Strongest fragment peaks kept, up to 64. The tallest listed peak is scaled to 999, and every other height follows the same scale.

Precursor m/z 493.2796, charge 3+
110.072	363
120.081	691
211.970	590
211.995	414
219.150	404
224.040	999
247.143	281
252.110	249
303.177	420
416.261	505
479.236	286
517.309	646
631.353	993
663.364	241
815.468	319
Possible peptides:
* INHNIAALNTLNR[Methyl] (0.85)
* something unlisted (0.15)
Theoretical neutral mass: 1476.8161 Da; Precursor mass error: +0.6 ppm; Intensity explained: 54%; Bond coverage: 6 of 12; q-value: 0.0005; Species: Bacillus subtilis; Residues the ladder does not order: I1-N4, I5-A6, A7-L8, N12-R13
Ions assigned: 631.353 [y5], 517.309 [y4], 416.261 [y3], 303.177 [y2], 110.072 [imm. H], 815.468 [y7], 479.236 [b4], 252.110 [internal NH], 663.364 [b6]

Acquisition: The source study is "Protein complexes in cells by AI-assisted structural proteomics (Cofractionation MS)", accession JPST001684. Source species: Bacillus subtilis subsp. subtilis str. 168. Sample details: strain: 168. The sample was digested using trypsin. Spectra were acquired on Q Exactive.